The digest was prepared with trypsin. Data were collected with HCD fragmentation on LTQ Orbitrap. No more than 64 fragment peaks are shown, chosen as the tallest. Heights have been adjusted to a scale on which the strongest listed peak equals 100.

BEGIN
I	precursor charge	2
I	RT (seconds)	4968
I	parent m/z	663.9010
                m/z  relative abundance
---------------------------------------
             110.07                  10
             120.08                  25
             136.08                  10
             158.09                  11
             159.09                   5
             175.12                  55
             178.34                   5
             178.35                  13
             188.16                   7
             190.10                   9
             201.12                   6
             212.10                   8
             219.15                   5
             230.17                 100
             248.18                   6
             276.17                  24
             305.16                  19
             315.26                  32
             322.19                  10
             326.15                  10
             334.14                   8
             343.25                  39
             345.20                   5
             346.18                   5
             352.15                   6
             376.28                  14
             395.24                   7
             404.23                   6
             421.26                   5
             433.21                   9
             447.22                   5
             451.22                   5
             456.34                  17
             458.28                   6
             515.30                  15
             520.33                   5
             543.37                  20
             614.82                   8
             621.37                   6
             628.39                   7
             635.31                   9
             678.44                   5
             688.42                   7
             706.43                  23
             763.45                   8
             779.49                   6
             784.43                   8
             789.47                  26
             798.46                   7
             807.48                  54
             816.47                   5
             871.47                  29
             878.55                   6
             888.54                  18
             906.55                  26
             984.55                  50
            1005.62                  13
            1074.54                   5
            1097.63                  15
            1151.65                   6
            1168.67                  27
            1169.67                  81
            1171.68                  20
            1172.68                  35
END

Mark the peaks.
175.12 [y1+] | 322.19 [y2+] | 421.26 [y3+] | 520.33 [y4+] | 621.37 [y5+] | 784.43 [y6+] | 871.47 [y7+] | 984.55 [y8+] | 343.25 [b1+] | 456.34 [b2+] | 543.37 [b3+] | 706.43 [b4+] | 807.48 [b5+] | 906.55 [b6+] | 1005.62 [b7+] | 158.09 [y1-NH3+] | 305.16 [y2-NH3+] | 404.23 [y3-NH3+] | 688.42 [b4-H2O+] | 789.47 [b5-H2O+] | 888.54 [b6-H2O+] | 315.26 [a1+] | 678.44 [a4+] | 779.49 [a5+] | 878.55 [a6+] | 201.12 [int(IS)] | 334.14 [int(SYT-H2O)] | 352.15 [int(SYT)] | 451.22 [int(SYTV)] | 120.08 [Imm-F] | 136.08 [Imm-Y] | 230.17 [cleaved tag]

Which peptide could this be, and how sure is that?
1. (tmt)-IISYTVVFR, 99%

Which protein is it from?
Receptor-type tyrosine-protein phosphatase F (PTPRF, P10586, Homo sapiens), residues 948 to 956.